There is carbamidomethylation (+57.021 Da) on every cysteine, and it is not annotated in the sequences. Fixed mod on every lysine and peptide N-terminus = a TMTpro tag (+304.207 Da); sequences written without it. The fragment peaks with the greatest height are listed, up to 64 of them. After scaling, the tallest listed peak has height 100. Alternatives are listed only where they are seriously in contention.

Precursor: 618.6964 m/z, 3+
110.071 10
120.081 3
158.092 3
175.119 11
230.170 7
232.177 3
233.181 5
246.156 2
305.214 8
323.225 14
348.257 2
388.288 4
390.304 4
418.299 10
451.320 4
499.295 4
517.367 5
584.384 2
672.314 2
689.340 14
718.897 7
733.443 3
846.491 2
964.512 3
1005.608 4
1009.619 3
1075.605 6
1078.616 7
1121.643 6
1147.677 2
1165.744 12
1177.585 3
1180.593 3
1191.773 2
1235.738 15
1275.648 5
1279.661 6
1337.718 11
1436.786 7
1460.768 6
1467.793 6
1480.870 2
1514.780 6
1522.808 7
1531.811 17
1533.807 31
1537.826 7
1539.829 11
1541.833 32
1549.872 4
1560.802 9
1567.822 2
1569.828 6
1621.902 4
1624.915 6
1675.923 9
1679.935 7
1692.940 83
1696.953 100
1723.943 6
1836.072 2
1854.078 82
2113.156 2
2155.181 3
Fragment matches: 175.12 y1, 246.16 y2, 689.34 y6, 1121.64 y7, 1337.72 y9, 1436.79 y10, 718.90 y10++, 418.30 b1, 517.37 b2, 733.44 b4, 1165.74 b5, 1480.87 b8, 158.09 y1-NH3, 672.31 y6-NH3, 390.30 a1, 1854.08 p, 305.21 tag ion
Leading candidate: IVSEKPMSQAR
Estimated probability: 99%
Alternatives: none
PTMs: only the fixed ones
Calculated mass: 1853.0690 Da
Matched intensity: 28%
Measured neutral mass: 1853.067 Da
Residues whose order the peaks leave open: S3-E4, P6-S8

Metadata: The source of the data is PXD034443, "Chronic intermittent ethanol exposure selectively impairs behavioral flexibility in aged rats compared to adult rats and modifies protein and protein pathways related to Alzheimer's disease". Sample species: Rattus norvegicus. Experimental condition: material: hippocampus; time: aged (70 weeks old at start); tmt mix: ethanol gavage and water gavage rats; fraction: 12. The digestion used trypsin. The spectra were recorded on Q Exactive HF.